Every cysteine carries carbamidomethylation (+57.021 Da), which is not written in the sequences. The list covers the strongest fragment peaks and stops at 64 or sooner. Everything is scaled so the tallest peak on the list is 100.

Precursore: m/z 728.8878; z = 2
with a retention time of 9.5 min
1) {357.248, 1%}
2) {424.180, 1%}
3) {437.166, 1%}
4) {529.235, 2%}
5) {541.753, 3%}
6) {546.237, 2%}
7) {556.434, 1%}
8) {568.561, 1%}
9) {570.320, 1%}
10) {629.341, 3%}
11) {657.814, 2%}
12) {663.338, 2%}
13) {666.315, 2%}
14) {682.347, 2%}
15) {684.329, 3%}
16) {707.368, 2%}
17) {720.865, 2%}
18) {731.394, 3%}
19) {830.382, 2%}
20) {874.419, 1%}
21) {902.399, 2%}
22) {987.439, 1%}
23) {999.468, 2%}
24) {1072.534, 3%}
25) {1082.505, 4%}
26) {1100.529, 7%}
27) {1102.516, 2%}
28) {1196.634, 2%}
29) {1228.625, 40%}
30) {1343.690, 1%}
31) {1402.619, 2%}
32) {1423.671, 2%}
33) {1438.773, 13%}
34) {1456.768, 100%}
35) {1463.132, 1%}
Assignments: 357.25 -> y3, 541.75 -> b10-H2O++, 570.32 -> y10++, 663.34 -> b12++, 666.32 -> b6-H2O, 684.33 -> b6, 987.44 -> b9, 1082.51 -> b10-H2O, 1100.53 -> b10, 1228.63 -> b11, 1456.77 -> prec
First choice: TSETKHDTSLKPI [secure]
Elemental formula: C62H105N17O23 | Monoisotopic mass: 1455.7569 Da | Precursor mass error: +2.8 ppm | Intensity explained: 75% | Species: Homo sapiens | Neutral mass: 1455.761 Da

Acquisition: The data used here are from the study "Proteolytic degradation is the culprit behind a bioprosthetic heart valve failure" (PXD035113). Organism of origin: Homo sapiens. The enzyme used for digestion was trypsin. The instrument was maXis.